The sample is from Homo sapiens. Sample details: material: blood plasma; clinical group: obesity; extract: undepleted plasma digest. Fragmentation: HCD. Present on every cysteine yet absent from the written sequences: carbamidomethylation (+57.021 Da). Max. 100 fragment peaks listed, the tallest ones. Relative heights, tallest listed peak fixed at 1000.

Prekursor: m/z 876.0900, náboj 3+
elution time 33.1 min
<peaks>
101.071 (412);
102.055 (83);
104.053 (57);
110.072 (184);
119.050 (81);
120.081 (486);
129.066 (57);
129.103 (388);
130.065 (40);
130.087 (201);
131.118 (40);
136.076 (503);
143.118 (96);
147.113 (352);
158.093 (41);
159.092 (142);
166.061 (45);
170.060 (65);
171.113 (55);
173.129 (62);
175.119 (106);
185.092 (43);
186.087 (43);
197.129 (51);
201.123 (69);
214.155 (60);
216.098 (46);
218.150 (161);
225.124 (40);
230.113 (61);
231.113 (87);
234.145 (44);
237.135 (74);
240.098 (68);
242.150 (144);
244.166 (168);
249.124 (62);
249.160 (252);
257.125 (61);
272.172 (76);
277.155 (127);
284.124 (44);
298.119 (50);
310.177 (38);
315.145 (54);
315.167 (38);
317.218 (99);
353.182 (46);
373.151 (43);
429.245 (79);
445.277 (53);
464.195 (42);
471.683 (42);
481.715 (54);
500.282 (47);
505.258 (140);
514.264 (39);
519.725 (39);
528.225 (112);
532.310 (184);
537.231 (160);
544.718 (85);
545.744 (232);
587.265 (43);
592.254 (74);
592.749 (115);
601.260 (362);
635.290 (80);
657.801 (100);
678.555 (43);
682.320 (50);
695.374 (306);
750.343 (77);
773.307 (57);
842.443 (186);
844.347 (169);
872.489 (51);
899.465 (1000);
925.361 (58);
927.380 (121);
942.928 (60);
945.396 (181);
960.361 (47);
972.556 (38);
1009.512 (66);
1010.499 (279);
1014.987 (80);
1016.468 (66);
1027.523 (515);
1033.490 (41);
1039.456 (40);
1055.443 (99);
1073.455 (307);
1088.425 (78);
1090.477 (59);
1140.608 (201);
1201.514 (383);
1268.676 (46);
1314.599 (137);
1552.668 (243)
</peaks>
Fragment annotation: 147.113 y1 +K; 218.150 y2 +A; 317.218 y3 +V; 445.277 y4 +Q; 532.310 y5 +S; 695.374 y6 +Y; 842.443 y7 +F; 899.465 y8 +G; 1027.523 y9 +Q; 514.264 y9 2+; 1140.608 y10 +L; 1268.676 y11 +Q; 129.103 y1-H2O; 130.087 y1-NH3; 201.123 y2-NH3; 1009.512 y9-H2O; 1010.499 y9-NH3; 505.258 y9-H2O 2+; 1039.456 b8-H2O; 101.071 a1; 143.118 VA-CO internal; 158.093 QG-CO internal; 171.113 VA internal; 186.087 QG internal; 214.155 QL-CO internal; 216.098 SQ internal; 242.150 QL internal; 249.160 IY-CO internal; 277.155 IY internal; 315.167 SQV internal; 102.055 imm. E; 110.072 imm. H; 120.081 imm. F; 136.076 imm. Y
Match: QRIYEDHDATQ(+0.98)QLQGFYSQVAK
Assignment confidence: likely
Other contenders: QRIYEDHDATQQ(+0.98)LQGFYSQVAK - unlikely; QRIYEDHDATQQLQGFYSQVAK as its M+1 isotope - unlikely
Source protein: Inter-alpha-trypsin inhibitor heavy chain H1 (ITIH1, P19827) | Location: 456-477 | Taxon: Homo sapiens | Observed mass: 2625.248 Da